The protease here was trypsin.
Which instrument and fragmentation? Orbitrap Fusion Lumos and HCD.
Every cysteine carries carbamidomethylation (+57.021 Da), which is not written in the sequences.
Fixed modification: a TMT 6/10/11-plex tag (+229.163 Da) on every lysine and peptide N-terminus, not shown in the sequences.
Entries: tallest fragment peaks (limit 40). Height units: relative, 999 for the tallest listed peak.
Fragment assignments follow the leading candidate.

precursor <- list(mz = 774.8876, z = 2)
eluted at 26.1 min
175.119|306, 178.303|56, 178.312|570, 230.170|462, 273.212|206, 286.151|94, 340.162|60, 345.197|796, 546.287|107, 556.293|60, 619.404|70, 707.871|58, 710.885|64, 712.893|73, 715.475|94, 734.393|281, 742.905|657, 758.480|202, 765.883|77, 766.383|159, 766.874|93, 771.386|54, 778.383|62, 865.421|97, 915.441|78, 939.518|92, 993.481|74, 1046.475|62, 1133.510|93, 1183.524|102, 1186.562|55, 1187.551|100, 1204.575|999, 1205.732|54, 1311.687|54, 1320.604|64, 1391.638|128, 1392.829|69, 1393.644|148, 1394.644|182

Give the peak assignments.
1204.575 y11 | 345.197 b1 | 230.170 tag ion | 175.119 y1 | 766.383 p-17^2+ | 1187.551 y11-17 | 865.421 y8 | 286.151 y2-17 | 1133.510 b9 | 915.441 b7 | 765.883 p-18^2+ | 993.481 y9 | 778.383 y7 | 1046.475 b8 | 340.162 int(PNQ) | 556.293 b3 | 1186.562 y11-18 | 771.386 b5

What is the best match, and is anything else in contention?
DPNQSSGMSIQR, probability 99%

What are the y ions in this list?
y1, y7, y8, y9 and y11.